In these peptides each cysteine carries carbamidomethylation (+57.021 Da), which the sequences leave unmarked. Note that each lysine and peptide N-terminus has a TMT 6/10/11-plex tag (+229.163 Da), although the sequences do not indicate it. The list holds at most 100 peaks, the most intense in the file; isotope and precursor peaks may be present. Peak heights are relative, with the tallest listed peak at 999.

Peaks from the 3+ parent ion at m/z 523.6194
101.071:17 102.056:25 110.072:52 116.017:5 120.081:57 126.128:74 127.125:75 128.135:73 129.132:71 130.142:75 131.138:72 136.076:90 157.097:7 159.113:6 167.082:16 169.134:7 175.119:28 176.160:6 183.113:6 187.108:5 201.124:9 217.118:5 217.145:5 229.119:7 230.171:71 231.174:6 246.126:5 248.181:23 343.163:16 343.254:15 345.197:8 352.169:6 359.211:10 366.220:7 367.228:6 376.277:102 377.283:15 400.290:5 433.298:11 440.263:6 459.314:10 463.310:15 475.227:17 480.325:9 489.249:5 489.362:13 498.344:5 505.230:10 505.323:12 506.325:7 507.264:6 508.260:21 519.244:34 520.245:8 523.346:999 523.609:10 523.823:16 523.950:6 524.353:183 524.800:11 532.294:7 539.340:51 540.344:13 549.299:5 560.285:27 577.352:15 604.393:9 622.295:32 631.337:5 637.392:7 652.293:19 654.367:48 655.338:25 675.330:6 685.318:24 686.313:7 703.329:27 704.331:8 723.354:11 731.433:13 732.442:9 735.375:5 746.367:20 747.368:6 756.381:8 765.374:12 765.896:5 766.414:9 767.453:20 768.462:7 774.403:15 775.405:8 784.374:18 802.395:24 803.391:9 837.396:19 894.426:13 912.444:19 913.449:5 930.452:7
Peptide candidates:
#1 ECPSVLDYK (99%)
Formula: C64[13C]8H115N13[15N]2O21S; Calculated mass: 1567.8322 Da; Share of listed intensity explained: 34%; Residues the ladder does not order: P3-S4
Peak assignments:
- 376.277: y1
- 136.076: immonium Y
- 127.125: tag reporter
- 130.142: tag reporter
- 126.128: tag reporter
- 128.135: tag reporter
- 131.138: tag reporter
- 129.132: tag reporter
- 230.171: whole tag
- 539.340: y2
- 654.367: y3
- 519.244: b2
- 703.329: b4
- 102.056: immonium E
- 685.318: b4-H2O
- 802.395: b5
- 767.453: y4
- 377.283: y1 13C
- 774.403: a5
- 540.344: y2 13C
- 359.211: b1
- 803.391: b5 13C
- 520.245: b2 13C
- 775.405: a5 13C
- 704.331: b4 13C
- 768.462: y4 13C
- 231.174: whole tag 13C
- 675.330: a4

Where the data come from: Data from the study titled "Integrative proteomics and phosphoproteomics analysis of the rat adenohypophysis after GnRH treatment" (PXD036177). The biological material was derived from Rattus norvegicus. Conditions of this sample: material: adenohypophysis; multiplexed conditions: negative control and GnRH (gonadorelin) treated. Protease for the digest: trypsin. Spectra were acquired by HCD fragmentation; the instrument was Q Exactive HF.